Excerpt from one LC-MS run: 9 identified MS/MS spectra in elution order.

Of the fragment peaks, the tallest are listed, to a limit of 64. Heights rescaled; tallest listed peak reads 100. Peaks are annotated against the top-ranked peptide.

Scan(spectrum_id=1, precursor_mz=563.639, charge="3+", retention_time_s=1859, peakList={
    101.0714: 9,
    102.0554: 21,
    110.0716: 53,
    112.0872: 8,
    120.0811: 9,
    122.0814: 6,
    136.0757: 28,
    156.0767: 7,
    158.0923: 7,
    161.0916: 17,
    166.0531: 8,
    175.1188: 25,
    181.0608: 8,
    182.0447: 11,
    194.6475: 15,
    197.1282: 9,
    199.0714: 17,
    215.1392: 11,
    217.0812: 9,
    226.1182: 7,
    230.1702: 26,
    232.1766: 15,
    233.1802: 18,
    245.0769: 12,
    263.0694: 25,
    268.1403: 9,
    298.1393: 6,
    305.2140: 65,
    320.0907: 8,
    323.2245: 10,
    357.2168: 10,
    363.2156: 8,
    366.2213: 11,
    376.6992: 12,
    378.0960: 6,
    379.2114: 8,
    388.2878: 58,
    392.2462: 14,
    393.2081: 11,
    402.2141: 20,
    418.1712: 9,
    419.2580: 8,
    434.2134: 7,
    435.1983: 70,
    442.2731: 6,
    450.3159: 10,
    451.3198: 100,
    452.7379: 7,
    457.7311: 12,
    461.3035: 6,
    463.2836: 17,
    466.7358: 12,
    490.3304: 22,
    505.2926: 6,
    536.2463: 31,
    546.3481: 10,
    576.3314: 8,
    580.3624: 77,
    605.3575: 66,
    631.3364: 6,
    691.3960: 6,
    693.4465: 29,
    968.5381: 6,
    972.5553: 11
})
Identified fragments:
* 451.32 = y1 +K(tmtpro)
* 580.36 = y2 +E
* 693.45 = y3 +L
* 490.33 = b2 +K(tmtpro)G
* 605.36 = b3 +D
* 376.70 = b4(2+) +M(ox)
* 434.21 = b5(2+) +D
* 320.09 = internal GDM(ox)
* 378.10 = internal DM(ox)D
* 102.06 = Imm-E
* 305.21 = whole tag
Proposed peptides:
#1 K(tmtpro)GDM(ox)DELEK(tmtpro): 95%
Calculated mass: 1687.8948 Da; Share of listed intensity explained: 35%; Protein: Structural maintenance of chromosomes protein 1A (SMC1A, Q14683); Species: Homo sapiens; Neutral mass: 1687.895 Da; Order taken from the database: K1-G2

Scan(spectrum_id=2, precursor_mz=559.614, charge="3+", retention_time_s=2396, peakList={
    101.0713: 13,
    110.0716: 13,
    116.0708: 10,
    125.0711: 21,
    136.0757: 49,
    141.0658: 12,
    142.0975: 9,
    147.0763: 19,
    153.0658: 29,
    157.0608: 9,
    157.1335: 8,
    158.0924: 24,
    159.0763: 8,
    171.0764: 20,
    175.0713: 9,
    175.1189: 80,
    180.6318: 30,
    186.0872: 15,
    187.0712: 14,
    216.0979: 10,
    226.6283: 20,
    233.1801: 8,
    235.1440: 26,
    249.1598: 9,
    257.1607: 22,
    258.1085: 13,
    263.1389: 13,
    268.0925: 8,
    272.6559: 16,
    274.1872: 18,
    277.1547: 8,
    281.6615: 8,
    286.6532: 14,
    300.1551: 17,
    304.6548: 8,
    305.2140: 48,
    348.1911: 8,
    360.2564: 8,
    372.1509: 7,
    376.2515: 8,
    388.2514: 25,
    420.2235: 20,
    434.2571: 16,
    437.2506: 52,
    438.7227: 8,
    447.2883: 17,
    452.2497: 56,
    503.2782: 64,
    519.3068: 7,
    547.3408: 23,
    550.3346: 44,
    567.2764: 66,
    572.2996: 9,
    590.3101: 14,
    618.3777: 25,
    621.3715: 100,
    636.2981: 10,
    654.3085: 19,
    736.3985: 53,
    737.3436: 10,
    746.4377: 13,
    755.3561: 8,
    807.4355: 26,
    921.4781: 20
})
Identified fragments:
* 175.12 = y1 +R
* 274.19 = y2 +V
* 437.25 = y3 +Y
* 550.33 = y4 +L
* 621.37 = y5 +A
* 736.40 = y6 +D
* 807.44 = y7 +A
* 921.48 = y8 +N
* 452.25 = b1 +(tmtpro)-M(ox)
* 567.28 = b2 +D
* 654.31 = b3 +S
* 755.36 = b4 +T
* 158.09 = y1-17
* 257.16 = y2-17
* 420.22 = y3-17
* 503.28 = b2-64
* 590.31 = b3-64
* 636.30 = b3-18
* 737.34 = b4-18
* 159.08 = internal AD-28
* 186.09 = internal NA
* 187.07 = internal AD
* 216.10 = internal TN
* 235.14 = internal YV-28
* 249.16 = internal LY-28
* 258.11 = internal ADA
* 263.14 = internal YV
* 277.15 = internal LY
* 300.16 = internal DAL
* 348.19 = internal ALY
* 372.15 = internal NADA
* 136.08 = Imm-Y
* 305.21 = whole tag
Proposed peptides:
#1 (tmtpro)-M(ox)DSTNADALYVR via the M+1 peak: 99%
Calculated mass: 1674.8208 Da; Share of listed intensity explained: 68%; Protein: DnaJ homolog subfamily C member 7 (DNAJC7, Q99615); Species: Homo sapiens; Neutral mass: 1675.820 Da (M+1 peak); Order taken from the database: none

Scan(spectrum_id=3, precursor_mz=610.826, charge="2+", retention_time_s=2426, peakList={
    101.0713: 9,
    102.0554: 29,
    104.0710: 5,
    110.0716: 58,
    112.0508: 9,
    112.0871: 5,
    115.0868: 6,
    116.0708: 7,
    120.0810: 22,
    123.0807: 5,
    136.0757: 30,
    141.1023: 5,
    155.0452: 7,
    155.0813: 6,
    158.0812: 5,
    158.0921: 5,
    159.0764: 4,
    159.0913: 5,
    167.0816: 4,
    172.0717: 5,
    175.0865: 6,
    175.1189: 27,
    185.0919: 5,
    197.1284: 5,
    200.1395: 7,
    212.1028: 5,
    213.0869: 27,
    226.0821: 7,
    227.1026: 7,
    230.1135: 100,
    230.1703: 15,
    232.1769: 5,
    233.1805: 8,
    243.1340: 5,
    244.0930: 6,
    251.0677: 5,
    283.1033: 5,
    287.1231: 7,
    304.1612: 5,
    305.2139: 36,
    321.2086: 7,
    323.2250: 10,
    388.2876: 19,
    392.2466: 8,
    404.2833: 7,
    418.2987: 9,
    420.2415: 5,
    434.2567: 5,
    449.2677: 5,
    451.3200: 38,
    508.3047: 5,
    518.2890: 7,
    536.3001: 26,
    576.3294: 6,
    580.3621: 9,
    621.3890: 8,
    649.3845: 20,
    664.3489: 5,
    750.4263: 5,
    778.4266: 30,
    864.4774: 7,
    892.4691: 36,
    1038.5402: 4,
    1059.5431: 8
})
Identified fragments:
* 230.11 = y2 +PN
* 392.25 = b1 +(tmtpro)-S
* 449.27 = b2 +G
* 536.30 = b3 +S
* 649.38 = b4 +L
* 778.43 = b5 +E
* 892.47 = b6 +N
* 212.10 = y2-18
* 213.09 = y2-17
* 518.29 = b3-18
* 508.30 = a3
* 621.39 = a4
* 750.43 = a5
* 864.48 = a6
* 102.06 = Imm-E
* 305.21 = whole tag
Proposed peptides:
#1 (tmtpro)-SGSLENVPN: 99%
Calculated mass: 1219.6369 Da; Share of listed intensity explained: 44%; Protein: Biliverdin reductase A (BLVRA, P53004); Species: Homo sapiens; Neutral mass: 1219.637 Da; Order taken from the database: P8-N9

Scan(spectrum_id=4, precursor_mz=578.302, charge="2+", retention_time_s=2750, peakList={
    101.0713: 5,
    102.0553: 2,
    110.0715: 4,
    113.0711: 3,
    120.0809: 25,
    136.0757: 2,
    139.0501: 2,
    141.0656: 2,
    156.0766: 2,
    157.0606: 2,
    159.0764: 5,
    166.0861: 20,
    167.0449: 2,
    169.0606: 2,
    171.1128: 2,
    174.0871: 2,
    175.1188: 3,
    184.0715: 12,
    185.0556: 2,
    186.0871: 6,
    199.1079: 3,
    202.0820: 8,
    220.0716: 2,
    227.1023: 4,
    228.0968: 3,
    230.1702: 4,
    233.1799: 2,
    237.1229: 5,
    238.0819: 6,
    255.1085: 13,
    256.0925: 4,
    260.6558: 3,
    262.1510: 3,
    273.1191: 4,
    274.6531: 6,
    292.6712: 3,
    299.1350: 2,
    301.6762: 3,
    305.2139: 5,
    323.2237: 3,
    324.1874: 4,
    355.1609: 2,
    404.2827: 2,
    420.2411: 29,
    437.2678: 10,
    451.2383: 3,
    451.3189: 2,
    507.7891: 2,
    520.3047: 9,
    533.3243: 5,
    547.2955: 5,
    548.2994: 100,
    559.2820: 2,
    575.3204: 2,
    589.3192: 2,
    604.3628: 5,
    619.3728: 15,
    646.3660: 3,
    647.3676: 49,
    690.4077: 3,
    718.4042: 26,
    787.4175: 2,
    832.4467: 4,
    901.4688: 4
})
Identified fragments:
* 166.09 = y1 +F
* 237.12 = y2 +A
* 420.24 = b1 +(tmtpro)-D
* 548.30 = b2 +Q
* 647.37 = b3 +V
* 718.40 = b4 +A
* 832.45 = b5 +N
* 901.47 = b6-18
* 520.30 = a2
* 619.37 = a3
* 690.41 = a4
* 141.07 = internal SA-18
* 159.08 = internal SA
* 171.11 = internal VA
* 174.09 = internal NS-28
* 184.07 = internal NS-18
* 186.09 = internal AN
* 202.08 = internal NS
* 255.11 = internal ANS-18
* 273.12 = internal ANS
* 101.07 = Imm-Q
* 120.08 = Imm-F
* 305.21 = whole tag
Proposed peptides:
#1 (tmtpro)-DQVANSAF: 99%
Calculated mass: 1154.5892 Da; Share of listed intensity explained: 74%; Neutral mass: 1154.589 Da; Order taken from the database: none

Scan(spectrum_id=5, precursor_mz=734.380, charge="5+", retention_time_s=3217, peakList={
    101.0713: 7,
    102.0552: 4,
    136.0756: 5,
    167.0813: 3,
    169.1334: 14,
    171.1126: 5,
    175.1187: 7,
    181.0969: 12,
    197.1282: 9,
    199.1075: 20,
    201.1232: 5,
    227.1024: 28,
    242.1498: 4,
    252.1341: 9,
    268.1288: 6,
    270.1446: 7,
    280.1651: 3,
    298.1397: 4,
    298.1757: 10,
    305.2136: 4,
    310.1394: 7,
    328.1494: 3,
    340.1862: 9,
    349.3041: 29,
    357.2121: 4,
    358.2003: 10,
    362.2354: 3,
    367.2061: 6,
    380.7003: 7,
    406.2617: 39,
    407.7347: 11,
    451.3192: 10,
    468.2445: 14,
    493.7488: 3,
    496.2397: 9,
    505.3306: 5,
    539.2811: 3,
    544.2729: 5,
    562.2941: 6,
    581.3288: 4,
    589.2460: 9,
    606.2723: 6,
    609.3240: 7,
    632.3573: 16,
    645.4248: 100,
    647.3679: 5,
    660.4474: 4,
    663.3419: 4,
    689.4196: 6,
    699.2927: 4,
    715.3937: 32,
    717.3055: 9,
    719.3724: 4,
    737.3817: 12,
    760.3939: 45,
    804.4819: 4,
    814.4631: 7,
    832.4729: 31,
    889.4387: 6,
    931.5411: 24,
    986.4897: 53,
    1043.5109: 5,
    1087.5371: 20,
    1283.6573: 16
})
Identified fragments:
* 175.12 = y1 +R
* 562.29 = y5
* 663.34 = y6 +T
* 760.39 = y7 +P
* 380.70 = y7(2+)
* 889.44 = y8 +E
* 986.49 = y9 +P
* 493.75 = y9(2+)
* 1087.54 = y10 +T
* 544.27 = y10(2+)
* 1283.66 = y12 +PV
* 406.26 = b1 +(tmtpro)-T
* 632.36 = b3 +PE
* 832.47 = b5 +TV
* 931.54 = b6 +V
* 715.39 = b4-18
* 814.46 = b5-18
* 804.48 = a5
* 169.13 = internal VP-28
* 171.11 = internal PT-28
* 181.10 = internal PT-18
* 197.13 = internal VP
* 199.11 = internal PT
* 201.12 = internal TV
* 227.10 = internal PE
* 242.15 = internal LQ
* 252.13 = internal PTA-18
* 270.14 = internal PTA
* 280.17 = internal VPT-18
* 298.14 = internal APE
* 298.18 = internal VPT
* 310.14 = internal PET-18
* 328.15 = internal PET
* 340.19 = internal PEL
* 468.24 = internal PELQ
* 496.24 = internal PTAPE
* 589.25 = internal PSTSTD
* 609.32 = internal PTAPEL
* 101.07 = Imm-Q
* 102.06 = Imm-E
* 305.21 = whole tag
Proposed peptides:
#1 (tmtpro)-TPETVVPTAPELQPSTSTDQPVTPEPTSQATR via the M+1 peak: 90%
Calculated mass: 3665.8597 Da; Share of listed intensity explained: 68%; Protein: Mediator of DNA damage checkpoint protein 1 (MDC1, Q14676); Species: Homo sapiens; Neutral mass: 3666.864 Da (M+1 peak); Order taken from the database: P2-E3, T4-V5, P7-Q20, P21-V22, S28-T31

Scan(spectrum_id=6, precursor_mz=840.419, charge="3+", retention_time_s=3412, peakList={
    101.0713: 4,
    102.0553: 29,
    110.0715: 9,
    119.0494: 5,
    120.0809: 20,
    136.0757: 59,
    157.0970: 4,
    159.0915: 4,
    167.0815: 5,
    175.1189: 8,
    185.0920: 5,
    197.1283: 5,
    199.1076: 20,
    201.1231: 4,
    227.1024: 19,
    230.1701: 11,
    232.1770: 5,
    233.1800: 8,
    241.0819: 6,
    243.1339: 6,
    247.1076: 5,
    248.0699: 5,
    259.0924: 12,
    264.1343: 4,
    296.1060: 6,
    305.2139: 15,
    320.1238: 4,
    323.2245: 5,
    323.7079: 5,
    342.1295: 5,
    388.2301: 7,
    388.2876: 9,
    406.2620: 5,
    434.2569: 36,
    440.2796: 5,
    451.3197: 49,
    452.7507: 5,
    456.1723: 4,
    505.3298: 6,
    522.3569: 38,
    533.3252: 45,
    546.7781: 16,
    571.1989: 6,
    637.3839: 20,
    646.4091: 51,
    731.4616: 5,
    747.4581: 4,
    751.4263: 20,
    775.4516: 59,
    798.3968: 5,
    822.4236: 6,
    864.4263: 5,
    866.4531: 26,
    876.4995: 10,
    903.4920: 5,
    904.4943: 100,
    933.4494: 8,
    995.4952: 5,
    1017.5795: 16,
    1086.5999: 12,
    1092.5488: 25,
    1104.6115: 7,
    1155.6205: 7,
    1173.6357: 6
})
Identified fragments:
* 451.32 = y1 +K(tmtpro)
* 522.36 = y2 +A
* 637.38 = y3 +D
* 751.43 = y4 +N
* 866.45 = y5 +N(deam)
* 995.50 = y6 +E
* 1092.55 = y7 +P
* 546.78 = y7(2+)
* 434.26 = b1 +(tmtpro)-E
* 533.33 = b2 +V
* 646.41 = b3 +L
* 775.45 = b4 +E
* 904.49 = b5 +E
* 1017.58 = b6 +I
* 1104.61 = b7 +S
* 1086.60 = b7-18
* 406.26 = a1
* 505.33 = a2
* 747.46 = a4
* 876.50 = a5
* 199.11 = internal PE-28
* 201.12 = internal IS
* 227.10 = internal PE
* 241.08 = internal EE-18
* 243.13 = internal LE
* 248.07 = internal SC(cam)
* 259.09 = internal EE
* 342.13 = internal PEN(deam)
* 456.17 = internal PEN(deam)N
* 571.20 = internal PEN(deam)ND
* 102.06 = Imm-E
* 136.08 = Imm-Y
* 305.21 = whole tag
Proposed peptides:
#1 (tmtpro)-EVLEEISC(cam)YPEN(deam)NDAK(tmtpro): 95%
Calculated mass: 2518.2394 Da; Share of listed intensity explained: 79%; Protein: Peripheral plasma membrane protein CASK (CASK, O14936); Species: Homo sapiens; Neutral mass: 2518.235 Da; Order taken from the database: C8-Y9

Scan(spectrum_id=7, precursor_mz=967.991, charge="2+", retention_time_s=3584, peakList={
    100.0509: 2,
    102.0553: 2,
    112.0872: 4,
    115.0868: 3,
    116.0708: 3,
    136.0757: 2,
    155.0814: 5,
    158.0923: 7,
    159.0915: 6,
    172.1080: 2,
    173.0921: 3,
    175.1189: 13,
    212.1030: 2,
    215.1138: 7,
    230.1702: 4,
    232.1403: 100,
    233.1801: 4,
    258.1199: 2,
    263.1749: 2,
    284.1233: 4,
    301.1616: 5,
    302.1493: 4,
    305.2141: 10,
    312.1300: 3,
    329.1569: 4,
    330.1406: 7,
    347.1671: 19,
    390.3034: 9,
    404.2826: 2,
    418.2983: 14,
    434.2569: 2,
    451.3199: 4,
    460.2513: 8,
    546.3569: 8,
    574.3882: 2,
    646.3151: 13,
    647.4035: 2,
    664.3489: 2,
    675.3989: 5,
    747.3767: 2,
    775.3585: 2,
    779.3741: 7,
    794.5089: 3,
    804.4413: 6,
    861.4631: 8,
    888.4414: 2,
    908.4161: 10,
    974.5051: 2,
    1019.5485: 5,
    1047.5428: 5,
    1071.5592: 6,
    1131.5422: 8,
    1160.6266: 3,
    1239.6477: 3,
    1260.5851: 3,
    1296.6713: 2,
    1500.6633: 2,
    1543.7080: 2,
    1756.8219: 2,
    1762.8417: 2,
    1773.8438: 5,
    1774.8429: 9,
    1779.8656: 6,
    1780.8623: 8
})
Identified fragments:
* 175.12 = y1 +R
* 232.14 = y2 +G
* 347.17 = y3 +N(deam)
* 460.25 = y4 +L
* 646.32 = y6 +GE
* 775.36 = y7 +E
* 888.44 = y8 +L
* 1131.54 = y10 +GW
* 1260.59 = y11 +E
* 418.30 = b1 +(tmtpro)-L
* 546.36 = b2 +Q
* 675.40 = b3 +E
* 804.44 = b4 +E
* 861.46 = b5 +G
* 1047.54 = b6 +W
* 1160.63 = b7 +L
* 158.09 = y1-17
* 215.11 = y2-17
* 329.16 = y3-18
* 330.14 = y3-17
* 1500.66 = y13-17
* 390.30 = a1
* 647.40 = a3
* 1019.55 = a6
* 102.06 = Imm-E
* 112.09 = Imm-R-17
* 159.09 = Imm-W
* 305.21 = whole tag
Proposed peptides:
#1 (tmtpro)-LQEEGWLEGELN(deam)GR: 99%
Calculated mass: 1933.9706 Da; Share of listed intensity explained: 68%; Protein: CD2-associated protein (CD2AP, Q9Y5K6); Species: Homo sapiens; Neutral mass: 1933.967 Da; Order taken from the database: G9-E10

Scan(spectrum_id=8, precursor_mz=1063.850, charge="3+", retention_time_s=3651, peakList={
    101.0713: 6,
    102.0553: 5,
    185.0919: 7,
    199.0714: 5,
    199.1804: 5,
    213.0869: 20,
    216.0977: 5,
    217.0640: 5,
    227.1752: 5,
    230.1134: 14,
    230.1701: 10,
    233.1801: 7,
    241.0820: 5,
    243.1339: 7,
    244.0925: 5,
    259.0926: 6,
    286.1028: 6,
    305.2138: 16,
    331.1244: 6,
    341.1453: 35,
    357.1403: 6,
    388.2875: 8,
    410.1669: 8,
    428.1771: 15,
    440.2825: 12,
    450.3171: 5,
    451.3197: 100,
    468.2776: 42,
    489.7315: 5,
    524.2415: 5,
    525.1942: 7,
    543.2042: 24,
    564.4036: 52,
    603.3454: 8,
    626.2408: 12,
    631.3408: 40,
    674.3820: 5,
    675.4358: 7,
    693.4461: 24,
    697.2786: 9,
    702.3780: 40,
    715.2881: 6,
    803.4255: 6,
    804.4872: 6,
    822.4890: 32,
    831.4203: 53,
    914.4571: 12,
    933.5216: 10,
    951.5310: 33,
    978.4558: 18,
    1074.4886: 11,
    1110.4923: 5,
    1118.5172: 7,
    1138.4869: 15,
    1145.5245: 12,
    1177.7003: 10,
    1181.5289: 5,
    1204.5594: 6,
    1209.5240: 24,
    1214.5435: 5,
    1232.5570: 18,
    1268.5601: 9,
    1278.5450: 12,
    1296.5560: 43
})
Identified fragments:
* 451.32 = y1 +K(tmtpro)
* 564.40 = y2 +L
* 693.45 = y3 +E
* 822.49 = y4 +E
* 951.53 = y5 +E
* 1177.70 = y7 +LL
* 468.28 = b1 +(tmtpro)-Y
* 631.34 = b2 +Y
* 702.38 = b3 +A
* 831.42 = b4 +E
* 978.46 = b5 +M(ox)
* 1138.49 = b6 +C(cam)
* 1209.52 = b7 +A
* 1296.56 = b8 +S
* 675.44 = y3-18
* 933.52 = y5-18
* 914.46 = b5-64
* 1074.49 = b6-64
* 1145.52 = b7-64
* 1232.56 = b8-64
* 1278.55 = b8-18
* 440.28 = a1
* 603.35 = a2
* 674.38 = a3
* 803.43 = a4
* 1110.49 = a6
* 1181.53 = a7
* 1268.56 = a8
* 185.09 = internal SP
* 199.18 = internal LL-28
* 213.09 = internal PD
* 216.10 = internal QS
* 227.18 = internal LL
* 241.08 = internal EE-18
* 243.13 = internal LE
* 244.09 = internal DQ
* 259.09 = internal EE
* 331.12 = internal DQS
* 341.15 = internal PDQ
* 428.18 = internal SPDQ
* 543.20 = internal PDQSD
* 101.07 = Imm-Q
* 102.06 = Imm-E
* 305.21 = whole tag
Proposed peptides:
#1 (tmtpro)-YYAEM(ox)C(cam)ASPDQSDTALLEEELK(tmtpro) via the M+2 peak: 99%
Calculated mass: 3186.5234 Da; Share of listed intensity explained: 85%; Protein: Glucose 1,6-bisphosphate synthase (PGM2L1, Q6PCE3); Species: Homo sapiens; Neutral mass: 3188.528 Da (M+2 peak); Order taken from the database: P9-A15

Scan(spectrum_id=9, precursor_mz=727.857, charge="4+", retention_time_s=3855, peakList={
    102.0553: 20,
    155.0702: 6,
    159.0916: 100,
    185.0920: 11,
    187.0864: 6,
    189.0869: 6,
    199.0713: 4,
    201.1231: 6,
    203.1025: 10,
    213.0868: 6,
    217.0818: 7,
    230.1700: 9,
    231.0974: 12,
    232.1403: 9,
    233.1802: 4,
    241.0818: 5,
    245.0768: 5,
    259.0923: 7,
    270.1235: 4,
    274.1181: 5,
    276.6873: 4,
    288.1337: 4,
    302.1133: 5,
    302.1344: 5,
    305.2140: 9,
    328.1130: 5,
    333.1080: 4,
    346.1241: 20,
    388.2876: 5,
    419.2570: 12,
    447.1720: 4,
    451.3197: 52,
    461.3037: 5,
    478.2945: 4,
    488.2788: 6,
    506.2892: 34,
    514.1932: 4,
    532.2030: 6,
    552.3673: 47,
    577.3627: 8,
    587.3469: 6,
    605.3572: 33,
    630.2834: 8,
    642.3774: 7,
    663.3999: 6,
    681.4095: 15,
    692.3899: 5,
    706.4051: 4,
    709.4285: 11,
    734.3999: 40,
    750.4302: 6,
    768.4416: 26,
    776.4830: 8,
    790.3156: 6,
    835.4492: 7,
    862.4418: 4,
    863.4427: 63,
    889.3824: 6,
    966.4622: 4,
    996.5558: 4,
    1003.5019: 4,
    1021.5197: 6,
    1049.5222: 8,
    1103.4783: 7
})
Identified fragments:
* 451.32 = y1 +K(tmtpro)
* 552.37 = y2 +T
* 276.69 = y2(2+)
* 681.41 = y3 +E
* 768.44 = y4 +S
* 996.56 = y6 +DL
* 419.26 = b1 +(tmtpro)-N
* 506.29 = b2 +S
* 605.36 = b3 +V
* 734.40 = b4 +E
* 863.44 = b5 +E
* 1049.52 = b6 +W
* 663.40 = y3-18
* 750.43 = y4-18
* 488.28 = b2-18
* 587.35 = b3-18
* 478.29 = a2
* 577.36 = a3
* 706.41 = a4
* 835.45 = a5
* 1021.52 = a6
* 185.09 = internal TT-18
* 189.09 = internal SE-28
* 199.07 = internal SE-18
* 201.12 = internal LS
* 203.10 = internal TT
* 213.09 = internal TE-18
* 217.08 = internal SE
* 231.10 = internal TE
* 241.08 = internal EE-18
* 245.08 = internal ED
* 259.09 = internal EE
* 270.12 = internal WT-18
* 274.12 = internal DW-28
* 288.13 = internal WT
* 302.11 = internal DW
* 328.11 = internal TED-18
* 346.12 = internal TED
* 447.17 = internal TTED
* 532.20 = internal TEDW
* 102.06 = Imm-E
* 159.09 = Imm-W
* 305.21 = whole tag
Proposed peptides:
#1 (tmtpro)-NSVEEWTTEDWTEDLSETK(tmtpro) via the M+1 peak: 99%
Calculated mass: 2906.3955 Da; Share of listed intensity explained: 84%; Protein: Ubiquitin-associated protein 2 (UBAP2, Q5T6F2); Species: Homo sapiens; Neutral mass: 2907.399 Da (M+1 peak); Order taken from the database: T7-E13, D14-L15

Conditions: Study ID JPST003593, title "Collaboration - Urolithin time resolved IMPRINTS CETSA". Species sampled: Homo sapiens. HEK293 cells treated, heat-challenged (IMPRINTS-CETSA), soluble proteins digested, TMT16-labelled, pooled and fractionated offline; fractions analysed by LC-MS/MS on a Q Exactive. Sample conditions: strain: HEK293; material: cells; fraction: 2. Enzymatic digestion was performed using trypsin. Instrument: Q Exactive (fragmentation by HCD).